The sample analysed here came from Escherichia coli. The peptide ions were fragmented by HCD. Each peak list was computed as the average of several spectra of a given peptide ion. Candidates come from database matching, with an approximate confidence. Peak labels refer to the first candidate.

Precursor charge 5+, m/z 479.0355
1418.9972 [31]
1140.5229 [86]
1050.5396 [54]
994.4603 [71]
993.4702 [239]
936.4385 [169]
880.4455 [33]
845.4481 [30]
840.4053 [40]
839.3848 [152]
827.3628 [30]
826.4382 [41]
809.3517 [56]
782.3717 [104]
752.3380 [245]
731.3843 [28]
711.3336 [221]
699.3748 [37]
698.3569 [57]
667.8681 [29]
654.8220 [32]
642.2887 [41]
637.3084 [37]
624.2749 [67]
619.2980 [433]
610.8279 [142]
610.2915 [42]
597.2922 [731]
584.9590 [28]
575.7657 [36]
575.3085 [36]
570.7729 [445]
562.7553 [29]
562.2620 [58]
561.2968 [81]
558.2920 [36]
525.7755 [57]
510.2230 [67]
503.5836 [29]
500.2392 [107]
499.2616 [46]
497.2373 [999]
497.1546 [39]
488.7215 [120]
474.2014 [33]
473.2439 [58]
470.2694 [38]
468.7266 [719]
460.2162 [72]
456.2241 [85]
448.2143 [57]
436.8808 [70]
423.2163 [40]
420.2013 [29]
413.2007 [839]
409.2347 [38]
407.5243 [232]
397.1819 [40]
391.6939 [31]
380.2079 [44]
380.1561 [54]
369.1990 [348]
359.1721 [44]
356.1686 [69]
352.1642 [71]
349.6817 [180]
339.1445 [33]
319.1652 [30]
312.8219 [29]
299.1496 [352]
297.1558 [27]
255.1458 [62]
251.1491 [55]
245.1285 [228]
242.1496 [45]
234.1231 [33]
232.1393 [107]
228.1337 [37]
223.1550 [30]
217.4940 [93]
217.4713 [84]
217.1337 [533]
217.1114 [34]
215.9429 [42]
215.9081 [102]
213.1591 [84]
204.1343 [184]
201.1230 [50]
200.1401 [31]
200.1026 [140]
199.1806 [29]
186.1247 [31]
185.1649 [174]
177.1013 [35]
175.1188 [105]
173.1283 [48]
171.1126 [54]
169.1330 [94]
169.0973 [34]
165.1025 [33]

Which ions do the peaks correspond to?
y1+	175.12
y2+	232.14
y3+	369.20
y4+	500.24
y5+	597.29
y5++	299.15
y6+	711.33
y6++	356.17
y7+	782.37
y7++	391.69
y8+	839.38
y8++	420.20
y9+	936.44
y9++	468.73
y9+++	312.82
y10+	993.47
y10++	497.24
y11+	1140.52
y11++	570.77
y12++	619.30
y12+++	413.20
y13++	654.82
y13+++	436.88
b9+++	319.17
y9-NH3++	460.22
y10-NH3++	488.72
y11-NH3++	562.26
a3+	245.13
int. AP	169.10
int. AGA	200.10
int. AGAP	297.16
int. FGPG	359.17
int. PFGPG	456.22
y11-NH3++ M+1	562.76
y10+ M+1	994.46

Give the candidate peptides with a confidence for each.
{"TGNTPDGRRAGAPFGPGANPMHGR": "99%"}

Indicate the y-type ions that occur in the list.
y1, y2, y3, y4, y5, y6, y7, y8, y9, y10, y11, y12 and y13.

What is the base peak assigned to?
Ion y10++ is the peak at m/z 497.2373: the last 10 residues (GPGANPMHGR), charge 2+.